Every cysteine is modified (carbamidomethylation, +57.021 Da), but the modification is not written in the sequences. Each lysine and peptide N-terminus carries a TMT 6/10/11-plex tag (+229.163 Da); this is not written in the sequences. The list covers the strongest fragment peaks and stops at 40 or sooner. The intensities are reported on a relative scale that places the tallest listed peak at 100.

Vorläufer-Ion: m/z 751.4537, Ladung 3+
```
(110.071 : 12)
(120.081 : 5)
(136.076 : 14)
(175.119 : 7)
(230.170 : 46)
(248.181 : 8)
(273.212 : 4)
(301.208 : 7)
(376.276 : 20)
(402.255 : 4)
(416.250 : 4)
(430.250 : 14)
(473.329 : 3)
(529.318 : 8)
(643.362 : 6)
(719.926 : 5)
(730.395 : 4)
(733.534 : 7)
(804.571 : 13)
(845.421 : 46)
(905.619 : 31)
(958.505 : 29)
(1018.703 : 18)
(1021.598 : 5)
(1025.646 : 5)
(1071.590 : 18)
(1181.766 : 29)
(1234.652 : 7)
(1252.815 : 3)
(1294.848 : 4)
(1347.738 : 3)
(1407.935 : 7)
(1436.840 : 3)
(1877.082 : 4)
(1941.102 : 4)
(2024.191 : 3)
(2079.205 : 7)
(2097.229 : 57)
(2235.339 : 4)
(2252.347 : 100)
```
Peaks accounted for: 376.276 (y1+ +K); 733.534 (y2+ +K); 804.571 (y3+ +A); 905.619 (y4+ +T); 1018.703 (y5+ +I); 1181.766 (y6+ +Y); 1294.848 (y7+ +I); 1407.935 (y8+ +L); 301.208 (b1+ +A); 430.250 (b2+ +E); 529.318 (b3+ +V); 643.362 (b4+ +N); 730.395 (b5+ +S); 845.421 (b6+ +D); 958.505 (b7+ +L); 1071.590 (b8+ +I); 1234.652 (b9+ +Y); 1347.738 (b10+ +I); 1877.082 (b13+ +TAK); 273.212 (a1+); 402.255 (a2+); 2252.347 (p+); 136.076 (imm Y); 230.170 (tag ion)
Candidates:
1) AEVNSDLIYITAKK - 99%
Molecular formula: C94[13C]12H177N20[15N]3O29
Theoretical neutral mass: 2251.3396 Da
Bond coverage: 13 of 13
Termini: one end was not made by the enzyme

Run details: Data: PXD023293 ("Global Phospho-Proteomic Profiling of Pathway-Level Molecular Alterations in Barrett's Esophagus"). Sample origin: Homo sapiens. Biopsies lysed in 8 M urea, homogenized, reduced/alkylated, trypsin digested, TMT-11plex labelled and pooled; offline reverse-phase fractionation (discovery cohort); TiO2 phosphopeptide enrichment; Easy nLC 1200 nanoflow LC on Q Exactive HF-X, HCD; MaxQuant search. The peptides result from digestion with trypsin. Instrument of acquisition: Q Exactive HF-X. The peak lists were processed by MaxQuant, which moves fragments of known charge to their 1+ m/z.